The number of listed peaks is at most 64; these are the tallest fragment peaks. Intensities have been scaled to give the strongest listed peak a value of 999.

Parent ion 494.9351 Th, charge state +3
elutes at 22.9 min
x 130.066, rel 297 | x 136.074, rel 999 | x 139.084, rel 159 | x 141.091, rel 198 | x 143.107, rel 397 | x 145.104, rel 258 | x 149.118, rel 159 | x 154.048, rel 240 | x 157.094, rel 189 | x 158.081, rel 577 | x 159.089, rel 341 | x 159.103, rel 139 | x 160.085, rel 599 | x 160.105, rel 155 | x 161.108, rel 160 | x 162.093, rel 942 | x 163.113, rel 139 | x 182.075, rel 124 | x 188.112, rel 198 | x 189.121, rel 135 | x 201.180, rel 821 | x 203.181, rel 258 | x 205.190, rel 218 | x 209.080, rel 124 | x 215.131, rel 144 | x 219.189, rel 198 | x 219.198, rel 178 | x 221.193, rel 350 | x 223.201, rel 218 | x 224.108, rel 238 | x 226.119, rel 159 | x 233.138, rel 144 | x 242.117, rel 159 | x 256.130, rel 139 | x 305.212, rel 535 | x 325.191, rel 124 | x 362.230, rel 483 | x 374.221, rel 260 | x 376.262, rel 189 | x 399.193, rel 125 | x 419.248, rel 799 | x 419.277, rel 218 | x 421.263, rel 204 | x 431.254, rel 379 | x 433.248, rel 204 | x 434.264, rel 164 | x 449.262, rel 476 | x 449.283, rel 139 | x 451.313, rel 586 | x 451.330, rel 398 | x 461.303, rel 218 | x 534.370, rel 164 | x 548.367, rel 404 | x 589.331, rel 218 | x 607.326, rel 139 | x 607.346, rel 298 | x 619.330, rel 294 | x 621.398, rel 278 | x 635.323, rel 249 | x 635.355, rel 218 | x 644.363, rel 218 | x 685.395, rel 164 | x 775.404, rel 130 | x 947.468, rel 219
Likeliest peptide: [+304.2054]-GSWYSM[+15.9949]K[+304.2054] 0.98
Elemental formula: C53[13C]14H103N15[15N]2O18S; Theoretical neutral mass: 1481.7798 Da; Cleavages seen: 3 of 6; From protein: Fibrinogen beta chain (FGB, A0ABI7Z0Z5)
Peaks accounted for:
136.07	imm Y
159.09	imm W
362.23	b1
421.26	a2
431.25	b2-H2O
449.26	b2
451.31	y1
607.35	a3

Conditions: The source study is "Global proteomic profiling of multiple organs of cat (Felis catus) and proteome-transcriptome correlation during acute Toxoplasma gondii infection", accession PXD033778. The sample was sourced from Felis catus. Proteins were cut into peptides with trypsin. Instrument of acquisition: TripleTOF 5600.